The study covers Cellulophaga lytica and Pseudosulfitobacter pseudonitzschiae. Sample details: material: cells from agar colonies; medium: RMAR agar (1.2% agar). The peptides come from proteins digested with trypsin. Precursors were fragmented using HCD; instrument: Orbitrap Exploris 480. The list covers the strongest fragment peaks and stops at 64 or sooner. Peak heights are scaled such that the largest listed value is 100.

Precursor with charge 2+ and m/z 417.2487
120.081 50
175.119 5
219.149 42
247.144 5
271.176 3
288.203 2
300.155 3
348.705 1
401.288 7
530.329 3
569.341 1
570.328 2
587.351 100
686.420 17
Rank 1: FVGEILR
Conf.: 0.99
Other candidates: none
Theoretical neutral mass: 832.4807 Da
Mass error: +2.6 ppm
Share of listed intensity explained: 100%
Backbone bonds with an ion: 6 of 6
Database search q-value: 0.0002
Protein match: Large ribosomal subunit protein uL6 (rplF, F0RF07)
Organism: Cellulophaga lytica
Ion assignments: 120.08 = Imm-F | 175.12 = y1+ | 219.15 = a2+ | 247.14 = b2+ | 271.18 = y2-NH3+ | 288.20 = y2+ | 300.16 = GEI internal | 401.29 = y3+ | 530.33 = y4+ | 569.34 = y5-H2O+ | 570.33 = y5-NH3+ | 587.35 = y5+ | 686.42 = y6+